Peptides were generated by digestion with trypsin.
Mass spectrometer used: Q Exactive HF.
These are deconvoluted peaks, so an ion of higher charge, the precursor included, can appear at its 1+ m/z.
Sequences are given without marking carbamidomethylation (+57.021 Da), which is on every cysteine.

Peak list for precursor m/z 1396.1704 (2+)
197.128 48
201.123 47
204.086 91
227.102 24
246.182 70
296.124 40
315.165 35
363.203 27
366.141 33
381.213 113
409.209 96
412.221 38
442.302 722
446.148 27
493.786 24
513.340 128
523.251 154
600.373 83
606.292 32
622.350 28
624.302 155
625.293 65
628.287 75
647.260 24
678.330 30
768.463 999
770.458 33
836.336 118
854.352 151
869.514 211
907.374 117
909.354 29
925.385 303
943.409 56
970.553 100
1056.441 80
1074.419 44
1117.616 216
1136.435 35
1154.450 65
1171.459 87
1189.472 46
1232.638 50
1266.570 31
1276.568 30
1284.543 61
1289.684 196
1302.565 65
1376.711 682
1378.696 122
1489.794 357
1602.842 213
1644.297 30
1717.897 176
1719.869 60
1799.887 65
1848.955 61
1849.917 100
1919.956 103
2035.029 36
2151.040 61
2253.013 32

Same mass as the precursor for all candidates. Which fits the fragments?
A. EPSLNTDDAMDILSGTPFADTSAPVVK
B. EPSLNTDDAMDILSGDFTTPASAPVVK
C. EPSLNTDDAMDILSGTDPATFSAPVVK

The answer is B. b and y ions matched in the spectrum: 16 for A, 20 for B and 16 for C.

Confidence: 99%
Ions assigned:
- int. PV, 197.128
- int. SL, 201.123
- b2, 227.102
- y2, 246.182
- b3-18, 296.124
- int. SLN, 315.165
- b4-18, 409.209
- int. PSLN, 412.221
- y4, 442.302
- y5, 513.340
- b5-18, 523.251
- y6, 600.373
- b6-18, 624.302
- b6-17, 625.293
- y8, 768.463
- b8-18, 854.352
- y9, 869.514
- b9-18, 925.385
- b9, 943.409
- y10, 970.553
- b10-18, 1056.441
- y11, 1117.616
- b11-18, 1171.459
- b11, 1189.472
- y12, 1232.638
- b12-18, 1284.543
- y13, 1289.684
- b12, 1302.565
- y14, 1376.711
- y15, 1489.794
- y17, 1717.897
- y18, 1848.955
- y19, 1919.956
- y20, 2035.029